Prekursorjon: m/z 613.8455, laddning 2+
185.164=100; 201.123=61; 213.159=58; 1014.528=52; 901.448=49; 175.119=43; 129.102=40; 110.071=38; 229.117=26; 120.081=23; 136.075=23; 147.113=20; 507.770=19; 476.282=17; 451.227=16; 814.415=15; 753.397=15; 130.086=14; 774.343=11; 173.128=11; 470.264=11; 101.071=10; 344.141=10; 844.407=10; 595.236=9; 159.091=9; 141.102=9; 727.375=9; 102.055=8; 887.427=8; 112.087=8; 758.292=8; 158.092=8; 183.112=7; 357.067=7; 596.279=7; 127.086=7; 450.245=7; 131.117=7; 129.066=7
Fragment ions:
mz,ion
175.119,y1
476.282,y4
814.415,y7
901.448,y8
451.227,y8²⁺
1014.528,y9
507.770,y9²⁺
213.159,b2
158.092,y1-NH3
185.164,a2
173.128,internal LS-CO
183.112,internal LS-H2O
201.123,internal LS
110.071,imm H
112.087,imm R-NH3
ID: LVLSSNHSLTR
Estimated probability: 99%
Calculated monoisotopic mass: 1225.6779 Da
Intensity explained: 61%
Backbone bonds with an ion: 5 of 10
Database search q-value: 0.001
Source protein: NACHT, LRR and PYD domains-containing protein 3 (Nlrp3, Q8R4B8)
Observed mass: 1225.676 Da

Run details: Taxonomy: Mus musculus. The digest was prepared with trypsin. Fragmentation was carried out by HCD, with Q Exactive HF as the instrument.